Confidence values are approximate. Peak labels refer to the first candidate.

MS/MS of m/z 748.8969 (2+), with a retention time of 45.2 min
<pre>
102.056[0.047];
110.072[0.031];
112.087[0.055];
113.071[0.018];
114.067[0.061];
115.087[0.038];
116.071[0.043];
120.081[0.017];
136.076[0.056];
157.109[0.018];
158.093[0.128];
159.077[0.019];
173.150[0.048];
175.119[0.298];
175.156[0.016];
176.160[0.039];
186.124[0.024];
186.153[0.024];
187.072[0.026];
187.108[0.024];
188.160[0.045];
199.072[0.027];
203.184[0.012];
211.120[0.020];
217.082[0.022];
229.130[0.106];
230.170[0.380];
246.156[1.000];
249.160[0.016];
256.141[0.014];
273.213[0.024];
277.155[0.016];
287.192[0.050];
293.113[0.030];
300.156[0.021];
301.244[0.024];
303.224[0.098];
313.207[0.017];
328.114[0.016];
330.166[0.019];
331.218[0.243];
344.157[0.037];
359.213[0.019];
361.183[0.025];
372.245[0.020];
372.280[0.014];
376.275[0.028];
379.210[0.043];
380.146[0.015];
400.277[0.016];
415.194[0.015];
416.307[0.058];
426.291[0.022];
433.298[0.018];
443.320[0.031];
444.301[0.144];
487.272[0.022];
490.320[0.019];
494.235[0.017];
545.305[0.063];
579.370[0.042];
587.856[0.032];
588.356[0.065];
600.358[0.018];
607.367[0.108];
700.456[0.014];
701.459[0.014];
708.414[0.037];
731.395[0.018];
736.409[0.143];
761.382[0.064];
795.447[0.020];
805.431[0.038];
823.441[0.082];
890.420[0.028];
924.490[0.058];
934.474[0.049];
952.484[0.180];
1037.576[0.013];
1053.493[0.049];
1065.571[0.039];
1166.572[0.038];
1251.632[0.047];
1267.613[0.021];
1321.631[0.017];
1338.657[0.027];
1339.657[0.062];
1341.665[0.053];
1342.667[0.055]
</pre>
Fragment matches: 175.119 is y1+ +R | 246.156 is y2+ +A | 361.183 is y3+ +D | 545.305 is y5+ +LA | 761.382 is y7+ +SE | 890.420 is y8+ +E | 1053.493 is y9+ +Y | 1166.572 is y10+ +L | 331.218 is b1+ +[TMT6plex]-T | 444.301 is b2+ +L | 607.367 is b3+ +Y | 736.409 is b4+ +E | 823.441 is b5+ +S | 952.484 is b6+ +E | 1065.571 is b7+ +L | 1251.632 is b9+ +AD | 157.109 is y1-H2O+ | 158.093 is y1-NH3+ | 229.130 is y2-NH3+ | 344.157 is y3-NH3+ | 415.194 is y4-NH3+ | 426.291 is b2-H2O+ | 805.431 is b5-H2O+ | 934.474 is b6-H2O+ | 303.224 is a1+ | 416.307 is a2+ | 579.370 is a3+ | 708.414 is a4+ | 795.447 is a5+ | 924.490 is a6+ | 1037.576 is a7+ | 159.077 is AD-CO internal | 187.072 is AD internal | 199.072 is ES-H2O internal | 217.082 is ES internal | 249.160 is LY-CO internal | 277.155 is LY internal | 293.113 is YE internal | 300.156 is LAD internal | 330.166 is SEL internal | 380.146 is YES internal | 102.056 is E immonium | 112.087 is R-NH3 immonium | 136.076 is Y immonium | 230.170 is tag ion
Suggested sequence: [TMT6plex]-TLYESELADAR
Confidence: near certain, 99%
Chemical formula: C62[13C]4H106N15[15N]O23
Theoretical neutral mass: 1495.7721 Da
Precursor mass error: +4.8 ppm
Bond coverage: 10 of 10
Source protein: Lamin-B2 (Lmnb2, P21619)
Species: Mus musculus
Neutral mass: 1495.779 Da

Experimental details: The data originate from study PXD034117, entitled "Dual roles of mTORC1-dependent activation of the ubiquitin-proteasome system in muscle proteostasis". The specimen is from Mus musculus. Conditions of this sample: material: skeletal muscle. Digestion was done with trypsin. The mass spectrometer was Q Exactive HF.